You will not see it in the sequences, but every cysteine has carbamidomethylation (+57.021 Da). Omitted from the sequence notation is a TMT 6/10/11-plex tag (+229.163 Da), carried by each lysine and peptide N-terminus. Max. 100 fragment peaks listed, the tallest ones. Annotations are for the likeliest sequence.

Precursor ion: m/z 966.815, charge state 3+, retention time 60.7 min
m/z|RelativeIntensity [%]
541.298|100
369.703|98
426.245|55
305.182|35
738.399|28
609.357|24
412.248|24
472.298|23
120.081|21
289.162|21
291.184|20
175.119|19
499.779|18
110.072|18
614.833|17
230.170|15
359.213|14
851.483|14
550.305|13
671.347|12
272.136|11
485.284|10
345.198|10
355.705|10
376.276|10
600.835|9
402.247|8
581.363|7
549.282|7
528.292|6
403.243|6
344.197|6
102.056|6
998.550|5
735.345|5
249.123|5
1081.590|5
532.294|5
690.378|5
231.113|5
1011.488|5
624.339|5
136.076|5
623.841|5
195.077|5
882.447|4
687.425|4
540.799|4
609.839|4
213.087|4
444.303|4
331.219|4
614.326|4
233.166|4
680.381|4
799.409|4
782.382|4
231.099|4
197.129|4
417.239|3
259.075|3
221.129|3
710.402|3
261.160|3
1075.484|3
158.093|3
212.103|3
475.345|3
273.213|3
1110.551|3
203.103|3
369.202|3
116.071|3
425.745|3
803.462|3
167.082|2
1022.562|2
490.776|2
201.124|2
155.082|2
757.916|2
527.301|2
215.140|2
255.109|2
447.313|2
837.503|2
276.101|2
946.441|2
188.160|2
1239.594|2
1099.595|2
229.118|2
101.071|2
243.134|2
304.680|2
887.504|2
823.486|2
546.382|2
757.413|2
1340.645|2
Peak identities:
ion	m/z
y1 +R	175.119
y2 +N	289.162
y3 +I	402.247
y4 +M[Oxidation]	549.282
y6 +GE	735.345
b1 +E	359.213
b2 +L	472.298
b3 +H	609.357
b3²⁺	305.182
b4 +E	738.399
b4²⁺	369.703
b5 +I	851.483
b5²⁺	426.245
b6 +F	998.550
b6²⁺	499.779
b7 +T	1099.595
b7²⁺	550.305
b8²⁺ +F	623.841
b9²⁺ +L	680.381
y1-NH3	158.093
y2-NH3	272.136
y4-CH4SO	485.284
y5-CH4SO	614.326
y6-CH4SO	671.347
y7-CH4SO	799.409
y8-CH4SO	946.441
y9-CH4SO	1075.484
b5-H2O²⁺	417.239
b6-H2O²⁺	490.776
b7-H2O	1081.590
b7-H2O²⁺	541.298
b8-H2O²⁺	614.833
b11-H2O²⁺	757.413
a1	331.219
a2	444.303
a3	581.363
a4	710.402
a5	823.486
EV-CO internal	201.124
TE-CO internal	203.103
TE-H2O internal	213.087
EI-CO internal	215.140
FT-CO internal	221.129
EV internal	229.118
TE internal	231.099
FT-H2O internal	231.113
IF-CO internal	233.166
EI internal	243.134
FT internal	249.123
IF internal	261.160
M[Oxidation]Q internal	276.101
imm Q	101.071
imm E	102.056
imm H	110.072
imm F	120.081
intact tag	230.170
b8²⁺+i	624.339
b11-H2O²⁺+i	757.916
Rank 1: ELHEIFTFLATEVEM[Oxidation]QGEM[Oxidation]INR
Estimated probability: 0.99
PTMs: oxidation on M15 and oxidation on M19 | Molecular formula: C124[13C]4H201N30[15N]O41S2 | Monoisotopic mass: 2897.4142 Da | Matched intensity: 78% | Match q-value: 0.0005 | Source protein: Syntaxin-4 (Stx4, P70452) | Species: Mus musculus | Order taken from the database: A10-Q16, G17-E18

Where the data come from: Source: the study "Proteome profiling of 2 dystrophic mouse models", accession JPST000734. The sample analysed here came from Mus musculus. Experimental condition: strain: C57BL/6 background; material: tibialis anterior muscle; health: mixed: healthy and Duchenne muscular dystrophy models; time: 16 weeks of age; multiplexed genotypes: wild type, mdx, mdx52 (3 mice each); fraction: IEF fraction 34. The digest was prepared with trypsin. The mass spectrometer used was Q Exactive, with HCD as the fragmentation method.